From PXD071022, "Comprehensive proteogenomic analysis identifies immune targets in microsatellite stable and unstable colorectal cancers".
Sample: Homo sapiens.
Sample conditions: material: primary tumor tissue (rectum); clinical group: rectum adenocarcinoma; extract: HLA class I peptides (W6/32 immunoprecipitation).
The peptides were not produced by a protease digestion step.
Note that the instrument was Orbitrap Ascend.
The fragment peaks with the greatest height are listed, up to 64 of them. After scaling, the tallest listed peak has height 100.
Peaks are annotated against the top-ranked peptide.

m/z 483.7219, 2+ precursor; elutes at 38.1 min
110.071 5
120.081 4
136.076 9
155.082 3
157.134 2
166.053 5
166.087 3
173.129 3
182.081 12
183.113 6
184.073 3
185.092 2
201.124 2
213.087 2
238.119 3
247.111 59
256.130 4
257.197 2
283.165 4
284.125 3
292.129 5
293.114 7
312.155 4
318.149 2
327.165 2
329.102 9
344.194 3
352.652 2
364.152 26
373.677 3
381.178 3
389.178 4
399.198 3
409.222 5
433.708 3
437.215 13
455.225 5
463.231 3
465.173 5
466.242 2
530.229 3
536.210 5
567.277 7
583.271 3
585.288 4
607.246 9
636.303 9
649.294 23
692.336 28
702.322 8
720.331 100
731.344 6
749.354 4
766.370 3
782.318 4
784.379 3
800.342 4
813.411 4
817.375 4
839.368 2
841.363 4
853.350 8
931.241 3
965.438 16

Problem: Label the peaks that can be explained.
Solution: 247.111 (y_2 +PM), 318.149 (y_3 +A), 530.229 (y_5 +PD), 782.318 (y_7 +DH), 853.350 (y_8 +A), 437.215 (b_4), 649.294 (b_6 +PD), 720.331 (b_7 +A), 702.322 (b_7-H2O), 157.134 (a_2), 409.222 (a_4), 692.336 (a_7), 185.092 (internal-PD-CO), 213.087 (internal-PD), 284.125 (internal-PDA), 381.178 (internal-PDAP), 465.173 (internal-DHPD), 110.071 (imm. H)

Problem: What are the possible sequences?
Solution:
* LADHPDAPM: 0.99

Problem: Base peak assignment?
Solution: m/z: 720.331 | Ion: b_7 | Description: the first 7 residues (LADHPDA), charge 1+

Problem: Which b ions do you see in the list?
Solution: b4, b6 and b7.

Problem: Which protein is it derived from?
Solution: Mortality factor 4-like protein 1 (MORF4L1, Q9UBU8), residues 285 to 293.

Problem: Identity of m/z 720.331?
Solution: m/z 720.331, ion b_7, the first 7 residues (LADHPDA), charge 1+.